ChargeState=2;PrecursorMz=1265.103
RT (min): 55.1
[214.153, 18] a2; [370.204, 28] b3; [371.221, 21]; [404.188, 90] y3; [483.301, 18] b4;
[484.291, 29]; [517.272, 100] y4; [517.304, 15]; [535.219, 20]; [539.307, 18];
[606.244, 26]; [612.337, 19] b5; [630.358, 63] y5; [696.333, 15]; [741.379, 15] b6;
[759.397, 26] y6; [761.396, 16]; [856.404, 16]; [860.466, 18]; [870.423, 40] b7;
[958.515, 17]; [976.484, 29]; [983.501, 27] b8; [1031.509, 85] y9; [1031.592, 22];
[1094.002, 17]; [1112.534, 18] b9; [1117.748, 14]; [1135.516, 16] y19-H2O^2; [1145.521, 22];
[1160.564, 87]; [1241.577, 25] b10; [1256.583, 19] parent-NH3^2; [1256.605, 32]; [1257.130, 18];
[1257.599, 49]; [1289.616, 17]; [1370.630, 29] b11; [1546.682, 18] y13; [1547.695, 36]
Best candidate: [Carbamidomethyl]-IAQLEEELEEEQGNTELINDR
Match probability: 0.75
Next best: none
Precursor neutral mass: 2528.191 Da

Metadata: Sample: Homo sapiens. Conditions of this sample: strain: FreeStyle 293-F; material: cells; treatment: glucagon (1-29); dose: 1 µM; time: 10 min. The proteins had been digested by trypsin.